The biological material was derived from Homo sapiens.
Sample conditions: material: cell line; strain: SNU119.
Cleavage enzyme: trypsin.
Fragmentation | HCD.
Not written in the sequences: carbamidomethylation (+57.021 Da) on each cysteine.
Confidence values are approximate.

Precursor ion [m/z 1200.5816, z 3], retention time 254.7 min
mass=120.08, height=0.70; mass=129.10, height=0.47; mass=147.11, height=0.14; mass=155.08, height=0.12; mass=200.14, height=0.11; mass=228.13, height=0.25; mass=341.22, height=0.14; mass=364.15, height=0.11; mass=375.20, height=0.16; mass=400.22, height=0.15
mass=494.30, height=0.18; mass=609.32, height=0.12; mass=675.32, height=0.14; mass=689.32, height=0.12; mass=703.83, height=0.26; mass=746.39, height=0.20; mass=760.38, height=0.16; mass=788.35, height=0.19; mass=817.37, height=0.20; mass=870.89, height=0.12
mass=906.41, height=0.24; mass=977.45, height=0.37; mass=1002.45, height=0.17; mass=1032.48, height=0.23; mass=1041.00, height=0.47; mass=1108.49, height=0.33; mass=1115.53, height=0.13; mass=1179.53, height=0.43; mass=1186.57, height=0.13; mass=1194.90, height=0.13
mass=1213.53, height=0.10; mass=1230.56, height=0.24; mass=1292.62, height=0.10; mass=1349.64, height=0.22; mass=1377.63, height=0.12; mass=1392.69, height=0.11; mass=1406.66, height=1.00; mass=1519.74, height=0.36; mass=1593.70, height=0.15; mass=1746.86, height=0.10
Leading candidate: (carb)-KLDTNSDGQLDFSEFLNLIGGLAMACHDSFLK
How sure: secure
Molecular formula: C157H243N41O52S2
Precursor error: +4.4 ppm
Backbone bonds with an ion: 21 of 31
Protein's organism: Homo sapiens
Assignments: 147.11 -> y1, 494.30 -> y4, 609.32 -> y5, 746.39 -> y6, 906.41 -> y7, 977.45 -> y8, 1108.49 -> y9, 1179.53 -> y10, 1292.62 -> y11, 1349.64 -> y12, 675.32 -> y12 2+, 1406.66 -> y13, 703.83 -> y13 2+, 1519.74 -> y14, 760.38 -> y14 2+, 1746.86 -> y16, 400.22 -> b3, 817.37 -> b7, 1002.45 -> b9, 1115.53 -> b10, 1230.56 -> b11, 1377.63 -> b12, 689.32 -> b12 2+, 1593.70 -> b14, 870.89 -> b15 2+, 1041.00 -> b18 2+, 129.10 -> y1-H2O, 1213.53 -> b11-NH3, 788.35 -> b14-H2O 2+, 1032.48 -> b18-NH3 2+, 1194.90 -> precursor-NH3 3+, 200.14 -> int. LN-CO, 228.13 -> int. LN, 341.22 -> int. LNL, 364.15 -> int. FSE, 375.20 -> int. FLN, 120.08 -> imm. F